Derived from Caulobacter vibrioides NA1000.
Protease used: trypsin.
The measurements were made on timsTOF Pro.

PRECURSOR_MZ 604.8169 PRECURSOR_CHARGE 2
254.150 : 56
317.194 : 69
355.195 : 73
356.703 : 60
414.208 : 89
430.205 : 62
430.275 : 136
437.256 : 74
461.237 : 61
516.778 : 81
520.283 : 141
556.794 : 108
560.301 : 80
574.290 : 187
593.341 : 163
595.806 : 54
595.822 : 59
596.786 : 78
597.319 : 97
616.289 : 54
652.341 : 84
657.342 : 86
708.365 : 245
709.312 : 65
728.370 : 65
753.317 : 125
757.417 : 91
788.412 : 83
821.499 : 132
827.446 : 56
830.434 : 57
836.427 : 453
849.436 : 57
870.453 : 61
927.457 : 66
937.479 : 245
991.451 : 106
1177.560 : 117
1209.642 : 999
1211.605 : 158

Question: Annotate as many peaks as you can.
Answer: 254.150 is b3-H2O, 317.194 is y3, 355.195 is b4-H2O, 430.275 is y4, 516.778 is y9-H2O^2, 560.301 is y10-H2O^2, 593.341 is y5, 595.806 is prec-H2O^2, 616.289 is b6, 708.365 is y6, 836.427 is y7, 937.479 is y8

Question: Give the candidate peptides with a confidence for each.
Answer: ASLTQDYLAAR (prob. 0.99)

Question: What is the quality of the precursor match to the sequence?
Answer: We calculate m/z 604.8171, so the error is -0.4 ppm.

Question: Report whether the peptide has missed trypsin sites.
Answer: Zero.

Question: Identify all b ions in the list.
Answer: b6.

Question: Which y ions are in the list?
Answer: y3, y4, y5, y6, y7 and y8.